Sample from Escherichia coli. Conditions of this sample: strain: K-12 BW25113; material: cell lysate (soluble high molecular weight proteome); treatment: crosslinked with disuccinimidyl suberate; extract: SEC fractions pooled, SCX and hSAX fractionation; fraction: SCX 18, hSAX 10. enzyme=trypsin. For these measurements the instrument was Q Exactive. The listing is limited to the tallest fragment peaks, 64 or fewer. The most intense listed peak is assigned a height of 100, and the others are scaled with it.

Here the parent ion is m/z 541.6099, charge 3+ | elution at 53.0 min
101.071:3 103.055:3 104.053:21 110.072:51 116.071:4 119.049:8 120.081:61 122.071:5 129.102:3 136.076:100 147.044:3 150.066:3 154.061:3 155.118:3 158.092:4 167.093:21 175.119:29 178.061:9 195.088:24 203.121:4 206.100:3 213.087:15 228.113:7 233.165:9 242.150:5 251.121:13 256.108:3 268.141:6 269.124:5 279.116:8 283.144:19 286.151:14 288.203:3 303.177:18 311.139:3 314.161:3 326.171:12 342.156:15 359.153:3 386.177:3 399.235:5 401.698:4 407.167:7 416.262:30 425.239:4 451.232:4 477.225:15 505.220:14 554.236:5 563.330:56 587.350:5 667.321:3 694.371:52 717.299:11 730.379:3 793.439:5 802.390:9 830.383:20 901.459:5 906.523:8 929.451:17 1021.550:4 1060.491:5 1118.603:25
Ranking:
* YFGHPDLVMFIQR	99%
Modifications: none
Elemental formula: C77H111N19O18S
Calculated monoisotopic mass: 1621.8075 Da
Mass error: +0.2 ppm
Bonds covered: 11 of 12
From protein: Penicillin-insensitive murein endopeptidase (mepA, Q8XCQ5)
Protein positions: 68-80
Interpreted peaks: 101.071 is imm(Q) | 104.053 is imm(M) | 110.072 is imm(H) | 120.081 is imm(F) | 136.076 is imm(Y) | 158.092 is y1-NH3 | 167.093 is int GH-CO | 175.119 is y1 | 195.088 is int GH | 213.087 is int PD | 242.150 is int IQ | 251.121 is int MF-CO | 279.116 is int MF | 283.144 is a2 | 286.151 is y2-NH3 | 303.177 is y2 | 311.139 is b2 | 326.171 is int PDL | 342.156 is int FGH | 359.153 is b6^2+ | 399.235 is y3-NH3 | 407.167 is int GHPD | 416.262 is y3 | 425.239 is int PDLV | 477.225 is a4 | 505.220 is b4 | 563.330 is y4 | 694.371 is y5 | 717.299 is b6 | 730.379 is y12^2+ | 793.439 is y6 | 802.390 is a7 | 830.383 is b7 | 901.459 is a8 | 906.523 is y7 | 929.451 is b8 | 1021.550 is y8 | 1060.491 is b9 | 1118.603 is y9